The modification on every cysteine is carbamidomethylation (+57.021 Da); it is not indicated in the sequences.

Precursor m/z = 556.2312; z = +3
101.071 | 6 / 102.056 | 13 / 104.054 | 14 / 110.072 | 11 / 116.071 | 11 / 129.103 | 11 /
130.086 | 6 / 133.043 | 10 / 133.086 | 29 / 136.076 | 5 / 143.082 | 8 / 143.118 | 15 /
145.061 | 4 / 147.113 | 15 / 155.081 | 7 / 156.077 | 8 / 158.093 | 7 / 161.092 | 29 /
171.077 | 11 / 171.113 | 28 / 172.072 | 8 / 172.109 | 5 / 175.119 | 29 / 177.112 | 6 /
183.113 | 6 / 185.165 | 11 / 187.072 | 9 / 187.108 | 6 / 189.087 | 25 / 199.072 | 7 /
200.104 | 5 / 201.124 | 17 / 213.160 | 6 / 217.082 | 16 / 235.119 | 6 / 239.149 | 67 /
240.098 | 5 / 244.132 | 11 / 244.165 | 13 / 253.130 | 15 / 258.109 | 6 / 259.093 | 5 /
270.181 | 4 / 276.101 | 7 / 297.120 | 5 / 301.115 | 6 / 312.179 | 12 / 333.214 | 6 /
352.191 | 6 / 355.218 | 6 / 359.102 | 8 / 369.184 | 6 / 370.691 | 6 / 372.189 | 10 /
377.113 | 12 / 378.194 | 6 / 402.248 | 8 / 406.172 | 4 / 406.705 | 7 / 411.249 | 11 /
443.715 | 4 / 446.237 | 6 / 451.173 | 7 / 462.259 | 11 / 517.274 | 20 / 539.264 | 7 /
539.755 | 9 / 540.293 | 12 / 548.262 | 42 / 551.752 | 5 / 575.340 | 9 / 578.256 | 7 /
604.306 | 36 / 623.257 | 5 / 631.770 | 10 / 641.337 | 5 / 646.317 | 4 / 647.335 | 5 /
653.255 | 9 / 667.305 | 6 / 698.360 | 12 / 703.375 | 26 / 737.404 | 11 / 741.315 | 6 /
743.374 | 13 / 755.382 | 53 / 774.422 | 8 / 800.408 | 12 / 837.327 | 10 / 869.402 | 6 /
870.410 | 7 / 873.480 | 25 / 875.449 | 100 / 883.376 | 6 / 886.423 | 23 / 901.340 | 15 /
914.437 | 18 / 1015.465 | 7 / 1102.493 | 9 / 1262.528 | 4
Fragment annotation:
- 102.056: immonium E
- 104.054: immonium M
- 110.072: immonium H
- 133.043: immonium C(cam)
- 158.093: y1-17
- 161.092: a2
- 171.077: b2-18
- 175.119: y1
- 189.087: b2
- 258.109: b3-18
- 312.179: y2
- 359.102: int SEC-18
- 377.113: int SEC
- 378.194: y7^2
- 411.249: y3
- 443.715: y8^2
- 540.293: y4
- 551.752: y10^2
- 623.257: y11-17^2
- 631.770: y11^2
- 641.337: y5
- 698.360: y6
- 755.382: y7
- 869.402: y8-17
- 886.423: y8
- 1015.465: y9
- 1102.493: y10
- 1262.528: y11
Rank 1: TSSECSEMGGTEVHR - 0.99
Mods: only the fixed ones
Molecular formula: C63H103N21O28S2
Monoisotopic mass: 1665.6723 Da
Precursor error: -0.3 ppm
Bonds covered: 12 of 14
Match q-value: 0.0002
Source protein: La-related protein 7 (LARP7, A0A8V0XBH7)
Species: Gallus gallus

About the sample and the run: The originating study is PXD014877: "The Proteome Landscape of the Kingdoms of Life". Conditions of this sample: organism: Gallus gallus; fraction: high-pH fraction 7. The protein sample was treated with trypsin for digestion. Fragmentation by HCD; spectra measured on Q Exactive.